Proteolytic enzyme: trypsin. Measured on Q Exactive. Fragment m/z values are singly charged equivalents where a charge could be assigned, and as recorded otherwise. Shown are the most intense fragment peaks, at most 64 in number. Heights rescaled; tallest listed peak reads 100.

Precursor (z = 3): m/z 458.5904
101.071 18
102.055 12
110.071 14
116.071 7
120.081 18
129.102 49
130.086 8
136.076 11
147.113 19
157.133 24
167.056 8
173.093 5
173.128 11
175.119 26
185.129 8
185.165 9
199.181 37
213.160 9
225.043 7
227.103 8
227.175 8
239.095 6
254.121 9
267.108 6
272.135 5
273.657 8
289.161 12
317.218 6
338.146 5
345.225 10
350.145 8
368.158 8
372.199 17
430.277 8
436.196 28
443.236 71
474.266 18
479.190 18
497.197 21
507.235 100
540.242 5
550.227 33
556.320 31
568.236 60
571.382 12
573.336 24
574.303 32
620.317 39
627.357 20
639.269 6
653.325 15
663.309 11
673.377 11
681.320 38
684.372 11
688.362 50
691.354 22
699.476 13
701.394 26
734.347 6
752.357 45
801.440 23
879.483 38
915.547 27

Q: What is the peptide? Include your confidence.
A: KAQM[+15.9949]VVQVEAVR
Certainty: almost certain
Competing matches: none

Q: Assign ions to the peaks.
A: {"175.12": "y1", "345.23": "y3", "474.27": "y4", "573.34": "y5", "701.39": "y6", "574.30": "b5", "673.38": "b6", "684.37": "y6-NH3", "101.07": "immonium Q", "102.06": "immonium E"}

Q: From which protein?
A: Nucleoid-associated protein At4g30620, chloroplastic (At4g30620, Q9M098), residues 83 to 94 (not unique: other genes encoding it, 1).

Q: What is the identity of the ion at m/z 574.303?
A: m/z 574.303 is assigned as b5, that is, the first 5 residues (KAQMV), charge 1+.

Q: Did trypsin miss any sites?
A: Yes, 1; the enzyme did not cut after K1.

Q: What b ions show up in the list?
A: b5 and b6.